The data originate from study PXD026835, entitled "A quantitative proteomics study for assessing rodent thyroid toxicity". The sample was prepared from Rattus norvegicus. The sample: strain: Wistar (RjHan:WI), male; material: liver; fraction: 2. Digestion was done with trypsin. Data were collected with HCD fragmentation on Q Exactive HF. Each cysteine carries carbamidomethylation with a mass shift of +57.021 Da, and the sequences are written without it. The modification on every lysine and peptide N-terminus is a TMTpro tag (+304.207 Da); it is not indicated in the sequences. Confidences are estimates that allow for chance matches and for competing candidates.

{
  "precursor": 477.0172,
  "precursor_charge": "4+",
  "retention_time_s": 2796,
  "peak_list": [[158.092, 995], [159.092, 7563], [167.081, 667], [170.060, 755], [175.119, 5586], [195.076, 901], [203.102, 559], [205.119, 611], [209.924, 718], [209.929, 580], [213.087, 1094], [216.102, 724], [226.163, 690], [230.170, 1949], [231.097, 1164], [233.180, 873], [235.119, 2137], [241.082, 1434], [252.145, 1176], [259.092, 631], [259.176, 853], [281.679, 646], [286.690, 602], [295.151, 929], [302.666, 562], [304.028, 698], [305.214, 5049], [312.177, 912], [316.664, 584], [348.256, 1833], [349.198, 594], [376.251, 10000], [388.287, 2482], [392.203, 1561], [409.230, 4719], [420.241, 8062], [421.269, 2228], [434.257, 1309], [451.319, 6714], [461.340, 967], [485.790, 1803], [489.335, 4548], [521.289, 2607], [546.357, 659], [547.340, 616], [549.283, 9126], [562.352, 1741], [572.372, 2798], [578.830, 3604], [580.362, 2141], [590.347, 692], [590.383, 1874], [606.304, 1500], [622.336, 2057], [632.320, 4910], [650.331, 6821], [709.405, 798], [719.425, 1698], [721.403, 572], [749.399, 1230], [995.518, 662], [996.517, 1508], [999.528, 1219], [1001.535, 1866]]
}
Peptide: DETVWEKPHR
How sure: confident, 99%
Modifications: only the fixed ones | Monoisotopic mass: 1904.0401 Da | Matched intensity: 56% | Neutral mass: 1904.040 Da | Order not fixed by the main ion series: none
Explained peaks:
y1-NH3: 158.092
immonium W: 159.092
y1: 175.119
ET-CO internal: 203.102
y3^2: 205.119
ET-H2O internal: 213.087
ET internal: 231.097
PH internal: 235.119
y2-NH3: 295.151
tag ion: 305.214
y2: 312.177
y3-NH3: 392.203
y3: 409.230
b1: 420.241
y4^2: 421.269
y5^2: 485.790
a2: 521.289
b2: 549.283
EK internal: 562.352
y6^2: 578.830
a3: 622.336
b3-H2O: 632.320
b3: 650.331
a4: 721.403
b4: 749.399